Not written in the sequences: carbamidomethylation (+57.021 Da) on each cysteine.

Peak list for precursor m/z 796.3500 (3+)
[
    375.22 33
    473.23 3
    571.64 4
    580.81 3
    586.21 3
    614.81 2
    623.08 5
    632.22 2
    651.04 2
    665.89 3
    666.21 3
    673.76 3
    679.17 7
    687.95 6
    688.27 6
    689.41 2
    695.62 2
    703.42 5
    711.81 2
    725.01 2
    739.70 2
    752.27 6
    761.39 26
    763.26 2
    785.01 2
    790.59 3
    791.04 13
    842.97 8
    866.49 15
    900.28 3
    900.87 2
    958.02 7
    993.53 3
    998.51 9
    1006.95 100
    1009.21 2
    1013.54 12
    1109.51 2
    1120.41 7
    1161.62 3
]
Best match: VAGCGVCHTDLGFFYDNVPMK
Conf.: strong, 90%
Elemental formula: C105H155N27O31S3; Calculated mass: 2386.0544 Da; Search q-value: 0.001; Stretches of unproven order: V1-D10, L11-G12, D16-V18, P19-K21
Marked peaks: y3 at 375.22, y9^2 at 580.81, y11^2 at 665.89, b13^2 at 687.95, y6 at 703.42, b14^2 at 761.39, prec-18^3 at 790.59, y7 at 866.49, b18^2 at 1006.95, y8 at 1013.54

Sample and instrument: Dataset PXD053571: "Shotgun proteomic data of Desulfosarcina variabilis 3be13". The biological source of the sample is Desulfosarcina variabilis str. Montpellier. Experimental condition: strain: 3be13; material: cell pellet. The proteins had been digested by trypsin. Spectrometer: Bruker Daltonics amaZon series. MS2 resolution: low (0.5 m/z tolerance).